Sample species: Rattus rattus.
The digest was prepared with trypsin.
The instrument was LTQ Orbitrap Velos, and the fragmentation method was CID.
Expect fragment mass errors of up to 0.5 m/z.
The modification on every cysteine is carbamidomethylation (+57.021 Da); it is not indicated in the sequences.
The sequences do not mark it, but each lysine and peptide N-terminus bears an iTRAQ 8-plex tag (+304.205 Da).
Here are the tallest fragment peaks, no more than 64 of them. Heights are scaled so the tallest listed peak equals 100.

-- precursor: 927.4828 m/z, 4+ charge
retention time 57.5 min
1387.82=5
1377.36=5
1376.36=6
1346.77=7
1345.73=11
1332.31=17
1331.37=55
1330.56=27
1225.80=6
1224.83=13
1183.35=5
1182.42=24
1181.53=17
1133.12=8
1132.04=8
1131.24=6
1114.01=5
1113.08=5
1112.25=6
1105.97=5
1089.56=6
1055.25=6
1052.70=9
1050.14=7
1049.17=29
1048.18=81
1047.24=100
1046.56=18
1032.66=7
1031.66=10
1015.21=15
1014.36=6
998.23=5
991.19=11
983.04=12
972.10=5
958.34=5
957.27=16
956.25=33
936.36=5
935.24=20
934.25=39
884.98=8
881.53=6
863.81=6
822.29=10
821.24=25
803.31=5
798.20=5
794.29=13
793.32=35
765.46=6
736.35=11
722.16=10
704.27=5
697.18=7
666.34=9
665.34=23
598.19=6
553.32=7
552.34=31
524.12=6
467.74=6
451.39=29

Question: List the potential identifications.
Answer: {"DSNTVLLPSNPSDVTSM[+15.9949]VAQAM[+15.9949]GVYGALTK": "near certain, 99%"}

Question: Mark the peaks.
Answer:
mz,ion
1047.24,b7
1048.18,b7 isotope
934.25,b6
793.32,y5
956.25,y6
552.34,y2
451.39,y1
1330.56,y10 or y23++
821.24,b5
665.34,y3
935.24,b6 isotope
1181.53,y20++
957.27,y6 isotope
794.29,y5 isotope
1224.83,b21++
736.35,y4
1345.73,b10
722.16,b4
822.29,b5 isotope
666.34,y3 isotope
1133.12,y19++
1346.77,b10 isotope
553.32,y2 isotope
803.31,b5-H2O
704.27,b4-H2O

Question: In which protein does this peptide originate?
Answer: Stomatin-like protein 2, mitochondrial (Stoml2, Q4FZT0, Rattus norvegicus), residues 292 to 321.

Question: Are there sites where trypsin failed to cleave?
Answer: There are none.